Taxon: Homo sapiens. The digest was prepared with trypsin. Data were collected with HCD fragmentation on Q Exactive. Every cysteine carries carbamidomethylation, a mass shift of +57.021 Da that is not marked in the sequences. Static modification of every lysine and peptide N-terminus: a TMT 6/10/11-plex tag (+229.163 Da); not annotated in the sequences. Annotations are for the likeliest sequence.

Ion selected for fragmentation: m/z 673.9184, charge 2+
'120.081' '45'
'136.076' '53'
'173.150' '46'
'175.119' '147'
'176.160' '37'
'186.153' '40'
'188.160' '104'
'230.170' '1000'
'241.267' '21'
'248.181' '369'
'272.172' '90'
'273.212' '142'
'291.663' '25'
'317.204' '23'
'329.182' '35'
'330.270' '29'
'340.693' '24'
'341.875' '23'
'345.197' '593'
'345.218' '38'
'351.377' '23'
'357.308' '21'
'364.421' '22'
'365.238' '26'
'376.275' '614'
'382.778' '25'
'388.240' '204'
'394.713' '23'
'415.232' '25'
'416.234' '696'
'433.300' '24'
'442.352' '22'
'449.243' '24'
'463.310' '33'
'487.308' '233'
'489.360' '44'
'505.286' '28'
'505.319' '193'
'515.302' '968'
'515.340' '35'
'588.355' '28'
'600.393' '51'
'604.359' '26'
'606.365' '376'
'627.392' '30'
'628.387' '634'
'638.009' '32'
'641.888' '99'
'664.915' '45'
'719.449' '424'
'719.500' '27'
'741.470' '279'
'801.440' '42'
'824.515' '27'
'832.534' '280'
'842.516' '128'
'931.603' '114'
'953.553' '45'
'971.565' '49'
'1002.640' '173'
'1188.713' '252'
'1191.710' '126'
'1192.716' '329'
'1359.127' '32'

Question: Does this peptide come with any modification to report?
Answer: Nope.

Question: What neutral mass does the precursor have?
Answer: 1345.822 Da, calculated as (m/z − 1.00728) × 2.

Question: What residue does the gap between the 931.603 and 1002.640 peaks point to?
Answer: Spacing 71.037 -> alanine (A), residue mass 71.037.

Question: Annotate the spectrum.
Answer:
230.170,whole tag
317.204,a1+
345.197,b1+
376.275,y1+
388.240,a2+
416.234,b2+
487.308,a3+
505.319,y2+
515.302,b3+
588.355,y3-H2O+
600.393,a4+
606.365,y3+
628.387,b4+
664.915,precursor-H2O++
719.449,y4+
741.470,b5+
824.515,b6-H2O+
832.534,y5+
842.516,b6+
931.603,y6+
953.553,b7-H2O+
971.565,b7+
1002.640,y7+

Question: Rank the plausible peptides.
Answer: DAVILTEK
Certainty: confident, 99%

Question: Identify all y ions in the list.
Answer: y1, y2, y3, y4, y5, y6 and y7.

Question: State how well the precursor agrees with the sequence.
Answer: Compared with the calculated m/z (673.9184), the error amounts to 0.0 ppm.

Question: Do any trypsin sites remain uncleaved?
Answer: No missed sites.

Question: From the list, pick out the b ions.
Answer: b1, b2, b3, b4, b5, b6 and b7.